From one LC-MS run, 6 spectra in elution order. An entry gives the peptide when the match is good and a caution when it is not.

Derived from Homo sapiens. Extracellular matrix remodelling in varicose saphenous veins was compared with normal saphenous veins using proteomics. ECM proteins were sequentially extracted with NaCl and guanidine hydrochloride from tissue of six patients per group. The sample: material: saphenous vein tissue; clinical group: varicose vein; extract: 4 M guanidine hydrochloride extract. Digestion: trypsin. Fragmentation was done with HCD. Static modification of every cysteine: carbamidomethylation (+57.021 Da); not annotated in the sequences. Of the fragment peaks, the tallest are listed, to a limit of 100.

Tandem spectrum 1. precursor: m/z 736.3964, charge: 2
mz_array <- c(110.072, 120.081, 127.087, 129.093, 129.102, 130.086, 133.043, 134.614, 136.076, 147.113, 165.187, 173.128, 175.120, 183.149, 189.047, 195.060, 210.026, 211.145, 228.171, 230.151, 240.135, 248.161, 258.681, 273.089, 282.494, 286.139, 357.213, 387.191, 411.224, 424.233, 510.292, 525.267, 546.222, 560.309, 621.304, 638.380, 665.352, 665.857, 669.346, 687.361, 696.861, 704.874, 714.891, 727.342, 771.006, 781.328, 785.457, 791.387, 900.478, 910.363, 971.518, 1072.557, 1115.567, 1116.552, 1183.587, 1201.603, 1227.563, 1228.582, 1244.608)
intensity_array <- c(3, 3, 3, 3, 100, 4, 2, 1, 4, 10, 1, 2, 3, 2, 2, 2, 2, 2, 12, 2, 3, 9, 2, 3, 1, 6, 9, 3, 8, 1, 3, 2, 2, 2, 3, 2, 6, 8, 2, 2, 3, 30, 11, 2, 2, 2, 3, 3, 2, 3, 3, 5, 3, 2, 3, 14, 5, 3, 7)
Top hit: [+43.0058]-VKETADFKVYTK
Confidence: confident, 99%
Modified residues: carbamylation on the N-terminus
Chemical formula: C67H106N16O21
Monoisotopic mass: 1470.7718 Da
Protein's organism: Homo sapiens
Residues the ladder does not order: none
Fragment assignments: immonium F (120.081); y(1)-H2O+ (129.102); y(1)-NH3+ (130.086); immonium Y (136.076); y(1)+ (147.113); y(2)-H2O+ (230.151); y(2)+ (248.161); y(3)+ (411.224); y(4)+ (510.292); y(5)+ (638.380); y(11)++ (665.352); y(11)++ iso1 (665.857); y(6)+ (785.457); y(7)+ (900.478); y(8)+ (971.518); y(9)+ (1072.557); y(10)-H2O+ (1183.587); y(10)+ (1201.603)

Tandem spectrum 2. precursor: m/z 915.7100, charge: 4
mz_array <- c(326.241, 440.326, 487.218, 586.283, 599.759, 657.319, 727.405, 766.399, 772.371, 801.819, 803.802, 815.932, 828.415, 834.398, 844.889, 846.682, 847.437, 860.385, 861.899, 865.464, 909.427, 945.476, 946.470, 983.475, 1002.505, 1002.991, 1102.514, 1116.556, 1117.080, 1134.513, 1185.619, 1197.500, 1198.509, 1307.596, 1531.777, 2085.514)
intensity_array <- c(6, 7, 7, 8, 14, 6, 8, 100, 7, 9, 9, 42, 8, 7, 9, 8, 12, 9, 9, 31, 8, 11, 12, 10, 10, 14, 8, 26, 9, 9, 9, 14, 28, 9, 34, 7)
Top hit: IEPSSSQVAEGQTLDLNCVVPGQSHAQVTWHKR with an M+1 precursor
Confidence: probable, 90%
Modified residues: only the fixed ones
Chemical formula: C156H248N48O52S
Monoisotopic mass: 3657.7958 Da
Protein's organism: Homo sapiens
Residues the ladder does not order: I1-V8, A9-L14, D15-L16, P21-V28, T29-R33
Fragment assignments: int(PSSSQ) (487.218); int(PSSSQV) (586.283); y(5)+ (727.405); y(13)++ (766.399); y(14)++ (815.932); b(8)+ (828.415); y(15)++ (865.464); y(16)++ (945.476); y(17)++ (1002.505); y(19)++ (1116.556); y(13)+ (1531.777)

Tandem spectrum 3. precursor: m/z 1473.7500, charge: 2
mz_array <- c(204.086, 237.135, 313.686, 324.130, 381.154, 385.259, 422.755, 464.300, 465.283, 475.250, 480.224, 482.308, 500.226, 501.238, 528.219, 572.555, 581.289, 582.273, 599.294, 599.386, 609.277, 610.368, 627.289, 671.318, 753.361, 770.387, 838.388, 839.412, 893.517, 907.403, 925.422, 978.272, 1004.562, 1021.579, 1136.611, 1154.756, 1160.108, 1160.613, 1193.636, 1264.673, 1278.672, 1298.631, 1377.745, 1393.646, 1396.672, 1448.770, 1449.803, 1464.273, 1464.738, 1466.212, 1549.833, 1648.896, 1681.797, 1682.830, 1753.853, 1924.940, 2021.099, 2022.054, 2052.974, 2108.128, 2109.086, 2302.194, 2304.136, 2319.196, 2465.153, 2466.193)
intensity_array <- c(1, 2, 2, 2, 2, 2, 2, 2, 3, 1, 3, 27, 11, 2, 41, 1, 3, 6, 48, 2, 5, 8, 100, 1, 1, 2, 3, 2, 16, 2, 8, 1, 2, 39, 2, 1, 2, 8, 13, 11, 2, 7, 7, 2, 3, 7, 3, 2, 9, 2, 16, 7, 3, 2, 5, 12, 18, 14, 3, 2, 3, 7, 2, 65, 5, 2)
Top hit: FGGEHVPNSPFQVTALAGDQPSVQPPLR with an M+1 precursor
Confidence: probable, 90%
Modified residues: none
Chemical formula: C132H201N37O40
Monoisotopic mass: 2944.4832 Da
Protein's organism: Homo sapiens
Residues the ladder does not order: F1-H5, P7-N8, P10-Q12, P21-V23, P26-R28
Fragment assignments: int(HV) (237.135); int(GEH) (324.130); int(GGEH) (381.154); y(3)+ (385.259); y(4)-H2O+ (464.300); y(4)-NH3+ (465.283); y(4)+ (482.308); a(5)+ (500.226); b(5)+ (528.219); a(6)+ (599.294); b(6)-H2O+ (609.277); y(5)+ (610.368); b(6)+ (627.289); int(PNSPFQ) (671.318); b(8)+ (838.388); y(8)+ (893.517); b(9)-H2O+ (907.403); b(9)+ (925.422); y(9)-NH3+ (1004.562); y(9)+ (1021.579); y(10)+ (1136.611); y(22)++ (1160.108); y(22)++ iso1 (1160.613); y(11)+ (1193.636); y(12)+ (1264.673); y(13)+ (1377.745); b(13)+ (1396.672); y(14)+ (1448.770); p-H2O++ (1464.273); p-NH3++ (1464.738); y(15)+ (1549.833); y(16)+ (1648.896); b(19)+ (1924.940); y(19)+ (2021.099); b(20)+ (2052.974); y(20)+ (2108.128); y(22)-NH3+ (2302.194); y(22)+ (2319.196)

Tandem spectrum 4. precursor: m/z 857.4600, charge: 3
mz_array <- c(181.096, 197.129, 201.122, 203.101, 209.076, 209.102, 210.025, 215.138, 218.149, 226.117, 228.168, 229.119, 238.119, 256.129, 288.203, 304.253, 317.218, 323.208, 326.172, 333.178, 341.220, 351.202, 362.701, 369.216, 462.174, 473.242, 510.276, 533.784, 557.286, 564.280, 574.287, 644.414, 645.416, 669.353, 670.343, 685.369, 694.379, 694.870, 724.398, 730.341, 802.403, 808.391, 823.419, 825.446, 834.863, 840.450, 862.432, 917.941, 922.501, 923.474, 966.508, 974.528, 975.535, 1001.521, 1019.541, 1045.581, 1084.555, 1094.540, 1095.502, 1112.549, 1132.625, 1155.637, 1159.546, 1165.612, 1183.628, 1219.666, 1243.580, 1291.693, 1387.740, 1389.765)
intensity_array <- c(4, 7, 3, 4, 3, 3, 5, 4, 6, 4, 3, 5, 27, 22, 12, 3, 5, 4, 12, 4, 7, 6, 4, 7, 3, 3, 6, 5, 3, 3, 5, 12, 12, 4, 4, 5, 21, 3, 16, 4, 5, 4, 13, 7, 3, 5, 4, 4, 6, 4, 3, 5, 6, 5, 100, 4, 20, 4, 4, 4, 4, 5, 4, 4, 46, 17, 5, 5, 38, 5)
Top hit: VKASGPGLN[+0.9840]TTGVPASLPVEFTIDAK
Confidence: probable, 90%
Modified residues: deamidation on N9
Chemical formula: C115H188N28O38
Monoisotopic mass: 2569.3639 Da
Protein's organism: Homo sapiens
Residues the ladder does not order: V1-K2, A3-N9, T10-G12, P14-A15, F21-I23, A25-K26
Fragment assignments: int(VP) (197.129); y(2)-NH3+ (201.122); int(TT) (203.101); int(TI) (215.138); y(2)+ (218.149); b(2)+ (228.168); int(LN[+0.9840]) (229.119); int(PAS-H2O) (238.119); int(PAS) (256.129); int(PVE) (326.172); y(3)+ (333.178); b(4)-NH3+ (369.216); int(PVEF) (473.242); y(9)++ (510.276); b(12)-H2O++ (533.784); int(PVEFT) (574.287); y(13)-H2O++ (685.369); y(6)+ (694.379); y(7)+ (823.419); b(9)+ (825.446); y(8)+ (922.501); y(9)-H2O+ (1001.521); y(9)+ (1019.541); b(12)+ (1084.555); y(10)+ (1132.625); a(13)+ (1155.637); b(13)-H2O+ (1165.612); b(13)+ (1183.628); y(11)+ (1219.666); y(13)+ (1387.740)

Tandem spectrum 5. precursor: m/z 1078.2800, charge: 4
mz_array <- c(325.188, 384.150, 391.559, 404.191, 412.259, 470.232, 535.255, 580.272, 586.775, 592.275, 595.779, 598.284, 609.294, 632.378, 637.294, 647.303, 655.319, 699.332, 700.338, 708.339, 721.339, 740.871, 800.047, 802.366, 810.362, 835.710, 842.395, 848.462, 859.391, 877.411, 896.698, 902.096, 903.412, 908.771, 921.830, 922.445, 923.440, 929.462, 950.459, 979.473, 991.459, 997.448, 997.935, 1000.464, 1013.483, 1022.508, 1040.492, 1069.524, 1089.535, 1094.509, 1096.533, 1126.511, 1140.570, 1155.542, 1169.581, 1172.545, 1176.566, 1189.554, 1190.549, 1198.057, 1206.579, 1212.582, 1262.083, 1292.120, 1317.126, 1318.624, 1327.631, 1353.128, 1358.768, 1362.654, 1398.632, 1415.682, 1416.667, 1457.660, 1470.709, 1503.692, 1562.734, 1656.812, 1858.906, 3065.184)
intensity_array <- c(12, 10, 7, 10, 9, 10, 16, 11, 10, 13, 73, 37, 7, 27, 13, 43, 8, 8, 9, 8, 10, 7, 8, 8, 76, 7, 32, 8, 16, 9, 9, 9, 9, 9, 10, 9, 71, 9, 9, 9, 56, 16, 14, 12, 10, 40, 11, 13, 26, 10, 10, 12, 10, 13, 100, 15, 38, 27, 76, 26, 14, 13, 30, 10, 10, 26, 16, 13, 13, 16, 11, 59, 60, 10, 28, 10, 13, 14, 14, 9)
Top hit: QTITFQECVHDDSRPALPSTQQLSVDSVFVLYNQEEK with an M+1 precursor
Confidence: likely, 70%
Runners-up: QTITFQ[+0.9840]ECVHDDSRPALPSTQQLSVDSVFVLYNQEEK [unlikely, 5%]; QTITFQECVHDDSRPALPSTQQ[+0.9840]LSVDSVFVLYNQEEK [unlikely, 5%]
Protein's organism: Homo sapiens
Fragment assignments, assuming the first: b(3)-H2O+ (325.188); y(5)+ (647.303); b(18)+++ (699.332); y(6)+ (810.362); b(14)++ (859.391); y(7)+ (923.440); b(17)-NH3++ (991.459); y(8)+ (1022.508); b(29)+++ (1096.533); y(9)+ (1169.581); b(21)-NH3++ (1198.057); b(21)++ (1206.579); b(22)-NH3++ (1262.083); b(23)-NH3++ (1318.624); y(12)+ (1470.709); y(14)+ (1656.812)

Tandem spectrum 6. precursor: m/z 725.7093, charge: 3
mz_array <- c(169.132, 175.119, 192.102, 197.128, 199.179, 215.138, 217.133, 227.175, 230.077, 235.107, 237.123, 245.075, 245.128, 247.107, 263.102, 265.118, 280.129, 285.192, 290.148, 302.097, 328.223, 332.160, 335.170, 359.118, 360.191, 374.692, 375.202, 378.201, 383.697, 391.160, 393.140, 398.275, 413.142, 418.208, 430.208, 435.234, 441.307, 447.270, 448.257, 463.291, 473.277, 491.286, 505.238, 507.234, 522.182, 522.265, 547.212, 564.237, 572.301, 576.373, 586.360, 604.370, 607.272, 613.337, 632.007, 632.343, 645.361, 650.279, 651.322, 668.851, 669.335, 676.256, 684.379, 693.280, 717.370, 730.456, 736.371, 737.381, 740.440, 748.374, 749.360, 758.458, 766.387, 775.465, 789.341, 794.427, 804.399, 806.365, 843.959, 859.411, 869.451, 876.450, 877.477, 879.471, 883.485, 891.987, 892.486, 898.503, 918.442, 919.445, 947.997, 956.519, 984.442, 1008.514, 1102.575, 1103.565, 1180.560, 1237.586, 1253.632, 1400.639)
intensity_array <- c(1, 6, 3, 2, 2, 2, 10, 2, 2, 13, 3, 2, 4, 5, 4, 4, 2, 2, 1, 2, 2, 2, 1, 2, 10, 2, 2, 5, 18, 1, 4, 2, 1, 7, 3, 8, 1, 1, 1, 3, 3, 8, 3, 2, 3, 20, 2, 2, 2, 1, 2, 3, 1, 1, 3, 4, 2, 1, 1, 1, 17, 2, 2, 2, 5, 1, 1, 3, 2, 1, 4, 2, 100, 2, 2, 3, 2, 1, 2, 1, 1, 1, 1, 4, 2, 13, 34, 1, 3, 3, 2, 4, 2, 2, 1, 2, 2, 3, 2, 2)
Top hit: YTILIK[+43.0058]YGGDEIPFSPYR
Confidence: confident, 99%
Modified residues: carbamylation on K6
Chemical formula: C103H151N23O29
Monoisotopic mass: 2174.1048 Da
Protein's organism: Homo sapiens
Residues the ladder does not order: Y1-T2, G9-D10, P16-Y17
Fragment assignments: y(1)+ (175.119); int(TI-H2O) (197.128); int(IL-CO) (199.179); int(TI) (215.138); int(PF-CO) (217.133); int(IL) (227.175); int(GGD) (230.077); int(FS) (235.107); a(2)+ (237.123); int(DE) (245.075); int(PF) (245.128); b(2)-H2O+ (247.107); b(2)+ (265.118); int(IK[+43.0058]) (285.192); int(GDE) (302.097); int(TIL) (328.223); int(PFS) (332.160); y(5)++ (335.170); int(GGDE) (359.118); b(3)-H2O+ (360.191); y(6)-H2O++ (374.692); b(3)+ (378.201); y(6)++ (383.697); int(YGGD) (393.140); int(LIK[+43.0058]) (398.275); y(3)-NH3+ (418.208); y(3)+ (435.234); int(TILI) (441.307); int(IK[+43.0058]Y) (448.257); a(4)+ (463.291); b(4)-H2O+ (473.277); b(4)+ (491.286); y(4)-NH3+ (505.238); y(4)+ (522.265); a(5)+ (576.373); b(5)-H2O+ (586.360); b(5)+ (604.370); y(5)-H2O+ (651.322); y(5)+ (669.335); y(6)-H2O+ (748.374); y(6)-NH3+ (749.360); y(6)+ (766.387); b(6)+ (775.465); y(7)+ (879.471); y(8)+ (1008.514); y(10)+ (1180.560); y(11)+ (1237.586); y(12)+ (1400.639)